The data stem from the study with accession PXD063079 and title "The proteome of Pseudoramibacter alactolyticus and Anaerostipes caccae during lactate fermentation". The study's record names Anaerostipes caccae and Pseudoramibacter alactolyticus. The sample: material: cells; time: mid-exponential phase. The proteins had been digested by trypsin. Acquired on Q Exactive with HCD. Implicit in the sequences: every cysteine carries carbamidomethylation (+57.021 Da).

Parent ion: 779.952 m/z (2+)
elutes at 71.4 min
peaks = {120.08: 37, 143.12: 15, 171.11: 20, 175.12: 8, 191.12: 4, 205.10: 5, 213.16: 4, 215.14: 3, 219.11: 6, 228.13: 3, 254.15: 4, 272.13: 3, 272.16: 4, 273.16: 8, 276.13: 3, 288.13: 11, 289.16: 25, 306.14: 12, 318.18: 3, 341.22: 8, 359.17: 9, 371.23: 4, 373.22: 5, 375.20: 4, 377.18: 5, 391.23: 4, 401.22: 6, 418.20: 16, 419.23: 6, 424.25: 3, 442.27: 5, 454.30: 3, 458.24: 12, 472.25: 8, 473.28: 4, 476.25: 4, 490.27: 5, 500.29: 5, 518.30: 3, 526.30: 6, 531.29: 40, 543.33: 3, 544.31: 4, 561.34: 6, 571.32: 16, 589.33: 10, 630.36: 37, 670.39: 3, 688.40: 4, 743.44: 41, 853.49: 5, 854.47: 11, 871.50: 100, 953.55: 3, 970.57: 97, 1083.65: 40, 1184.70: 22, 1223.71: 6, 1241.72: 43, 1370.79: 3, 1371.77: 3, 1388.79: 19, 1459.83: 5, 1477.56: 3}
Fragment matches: imm(F) at 120.08; a2 at 143.12; b2 at 171.11; y1 at 175.12; int(AF-CO) at 191.12; int(FG) at 205.10; int(LV) at 213.16; int(TL) at 215.14; int(AF) at 219.11; int(VQ) at 228.13; int(GTL-H2O) at 254.15; y2-NH3 at 272.13; int(GTL) at 272.16; int(AFG) at 276.13; int(FGT-H2O) at 288.13; y2 at 289.16; int(FGT) at 306.14; b3 at 318.18; int(LVQ) at 341.22; int(GTLV) at 371.23; b4 at 375.20; int(AFGT) at 377.18; y3 at 418.20; int(FGTL) at 419.23; int(TLVQ) at 442.27; int(LVQL) at 454.30; b5-H2O at 458.24; b5 at 476.25; y4 at 531.29; a6 at 561.34; b6-H2O at 571.32; b6 at 589.33; y5 at 630.36; b7-H2O at 670.39; b7 at 688.40; y6 at 743.44; y7-H2O at 853.49; y7-NH3 at 854.47; y7 at 871.50; y8-NH3 at 953.55; y8 at 970.57; y9 at 1083.65; y10 at 1184.70; y11-H2O at 1223.71; y11 at 1241.72; y12-H2O at 1370.79; y12-NH3 at 1371.77; y12 at 1388.79; y13 at 1459.83
Ranking: {"VAFGTLVQLVLENR": 0.99}
Chemical formula: C71H119N19O20; Backbone bonds with an ion: 13 of 13; Protein match: Glycerol dehydrogenase (HMP0721_1095, E6MGG2); Location: 275-288